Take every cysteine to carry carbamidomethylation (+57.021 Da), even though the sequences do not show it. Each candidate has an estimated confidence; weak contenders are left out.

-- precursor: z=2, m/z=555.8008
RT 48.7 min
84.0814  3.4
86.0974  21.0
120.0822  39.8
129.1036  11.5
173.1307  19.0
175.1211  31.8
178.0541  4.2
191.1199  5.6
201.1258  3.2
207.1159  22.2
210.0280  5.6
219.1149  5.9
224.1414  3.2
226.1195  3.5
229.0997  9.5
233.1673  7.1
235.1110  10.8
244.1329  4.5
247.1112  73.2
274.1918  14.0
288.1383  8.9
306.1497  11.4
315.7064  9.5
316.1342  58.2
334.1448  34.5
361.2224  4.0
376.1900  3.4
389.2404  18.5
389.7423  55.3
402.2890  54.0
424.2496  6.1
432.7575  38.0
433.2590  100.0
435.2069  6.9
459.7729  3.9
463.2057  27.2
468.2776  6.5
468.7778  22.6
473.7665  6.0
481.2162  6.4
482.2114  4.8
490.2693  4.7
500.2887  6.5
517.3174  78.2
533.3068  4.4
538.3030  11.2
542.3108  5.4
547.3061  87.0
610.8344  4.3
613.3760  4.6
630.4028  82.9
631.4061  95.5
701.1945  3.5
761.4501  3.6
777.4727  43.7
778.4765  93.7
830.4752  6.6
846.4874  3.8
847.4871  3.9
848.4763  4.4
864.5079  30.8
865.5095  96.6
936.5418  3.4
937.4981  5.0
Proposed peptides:
1. [Formyl]-FASFIDKVR (high, 85%)
Modifications: formylation on the N-terminus
Monoisotopic mass: 1109.5869 Da
Share of listed intensity explained: 51%
Order not shown by the fragments: none
Assignments: 175.1211 y1, 274.1918 y2, 402.2890 y3, 517.3174 y4, 630.4028 y5, 315.7064 y5^2, 777.4727 y6, 389.2404 y6^2, 864.5079 y7, 432.7575 y7^2, 468.2776 y8^2, 247.1112 b2, 334.1448 b3, 481.2162 b4, 500.2887 y4-NH3, 613.3760 y5-NH3, 847.4871 y7-NH3, 229.0997 b2-H2O, 316.1342 b3-H2O, 463.2057 b4-H2O, 219.1149 a2, 306.1497 a3, 207.1159 internal-SF-CO, 235.1110 internal-SF, 244.1329 internal-DK, 376.1900 internal-FID, 84.0814 immonium K-NH3, 86.0974 immonium L/I, 120.0822 immonium F

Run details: Biological source: Mus musculus. enzyme=trypsin. Fragment spectra were generated by HCD and measured on Orbitrap Eclipse.